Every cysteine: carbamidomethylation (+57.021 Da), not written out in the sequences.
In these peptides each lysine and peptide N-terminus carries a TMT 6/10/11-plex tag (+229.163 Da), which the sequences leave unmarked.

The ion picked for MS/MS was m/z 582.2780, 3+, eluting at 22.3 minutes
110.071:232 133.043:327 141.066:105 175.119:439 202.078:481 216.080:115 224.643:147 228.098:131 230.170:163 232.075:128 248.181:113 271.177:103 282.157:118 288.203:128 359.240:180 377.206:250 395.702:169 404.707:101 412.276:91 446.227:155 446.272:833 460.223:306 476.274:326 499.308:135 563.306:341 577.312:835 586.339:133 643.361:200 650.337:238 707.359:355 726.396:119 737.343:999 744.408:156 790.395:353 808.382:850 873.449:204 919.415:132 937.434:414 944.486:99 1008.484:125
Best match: M[+15.9949]VSSGTEACMSAIR (confidence 0.99)
Mods: oxidation on M1
Molecular formula: C66[13C]4H122N19[15N]O25S3
Precursor mass error: -2.0 ppm
Matched intensity: 75%
Cleavages seen: 12 of 13
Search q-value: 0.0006
Precursor neutral mass: 1743.812 Da
Residues whose order the peaks leave open: T6-E7
Ions assigned: 133.04 imm C(cam), 175.12 y1, 230.17 cleaved tag, 232.08 internal AC, 271.18 y2-NH3, 288.20 y2, 359.24 y3, 377.21 b1, 412.28 b2-CH4SO, 446.27 y4, 476.27 b2, 499.31 b3-CH4SO, 563.31 b3, 577.31 y5, 586.34 b4-CH4SO, 643.36 b5-CH4SO, 650.34 b4, 707.36 b5, 737.34 y6, 744.41 b6-CH4SO, 790.40 b6-H2O, 808.38 y7, 873.45 b7-CH4SO, 919.42 y8-H2O, 944.49 b8-CH4SO, 1008.48 b8

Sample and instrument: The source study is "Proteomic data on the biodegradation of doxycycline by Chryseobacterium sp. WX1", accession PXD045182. Material from Chryseobacterium sp. P567 was analysed. Sample details: strain: WX1; material: cells; time: 24 h; medium: doxycycline degradation medium. The digesting enzyme was trypsin. Recorded with HCD fragmentation (instrument: Orbitrap Exploris 480).